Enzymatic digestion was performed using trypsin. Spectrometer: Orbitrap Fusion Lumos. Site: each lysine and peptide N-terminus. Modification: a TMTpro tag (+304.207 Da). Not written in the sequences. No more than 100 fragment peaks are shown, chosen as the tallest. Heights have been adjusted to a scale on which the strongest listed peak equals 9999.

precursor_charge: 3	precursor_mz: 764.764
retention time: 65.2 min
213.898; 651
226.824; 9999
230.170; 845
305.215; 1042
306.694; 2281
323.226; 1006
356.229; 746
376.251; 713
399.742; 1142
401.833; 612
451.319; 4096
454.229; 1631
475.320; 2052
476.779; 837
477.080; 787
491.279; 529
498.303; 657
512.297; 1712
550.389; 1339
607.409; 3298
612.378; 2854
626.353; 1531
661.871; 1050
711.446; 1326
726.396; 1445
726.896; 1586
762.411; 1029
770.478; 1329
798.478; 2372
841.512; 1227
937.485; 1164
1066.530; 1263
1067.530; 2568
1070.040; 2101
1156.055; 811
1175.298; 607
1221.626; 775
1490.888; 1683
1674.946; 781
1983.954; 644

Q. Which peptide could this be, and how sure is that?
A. AVHVSPGALDAEAYGVK [99%]

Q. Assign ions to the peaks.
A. whole tag 305.215 | b_3²⁺ 306.694 | b_4²⁺ 356.229 | b_1 376.251 | b_5²⁺ 399.742 | y_1 451.319 | internal PGALD 454.229 | b_2 475.320 | b_7²⁺ 476.779 | b_8²⁺ 512.297 | y_2 550.389 | y_3 607.409 | b_3 612.378 | b_10²⁺ 626.353 | b_11²⁺ 661.871 | b_4 711.446 | b_12²⁺ 726.396 | b_12²⁺ isotope 726.896 | y_4 770.478 | b_5 798.478 | y_5 841.512

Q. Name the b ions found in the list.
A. b1, b2, b3, b4, b5, b7, b8, b10, b11 and b12.

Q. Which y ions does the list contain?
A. y1, y2, y3, y4 and y5.